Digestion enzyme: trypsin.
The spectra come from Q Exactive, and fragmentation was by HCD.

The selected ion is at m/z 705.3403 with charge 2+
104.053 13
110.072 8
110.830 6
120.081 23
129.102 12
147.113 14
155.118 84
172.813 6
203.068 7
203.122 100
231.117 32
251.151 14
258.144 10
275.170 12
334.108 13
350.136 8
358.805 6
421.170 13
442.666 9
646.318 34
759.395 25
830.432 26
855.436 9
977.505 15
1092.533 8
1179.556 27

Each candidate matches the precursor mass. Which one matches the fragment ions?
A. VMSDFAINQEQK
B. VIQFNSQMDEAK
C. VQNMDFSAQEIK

Answer A: VMSDFAINQEQK.

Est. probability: 99%
Peak annotations: 147.113 is y1; 275.170 is y2; 646.318 is y5; 759.395 is y6; 830.432 is y7; 977.505 is y8; 1092.533 is y9; 1179.556 is y10; 231.117 is b2; 129.102 is y1-H2O; 258.144 is y2-NH3; 203.122 is a2; 203.068 is int(SD); 334.108 is int(MSD); 350.136 is int(SDF); 421.170 is int(SDFA); 104.053 is imm. M; 120.081 is imm. F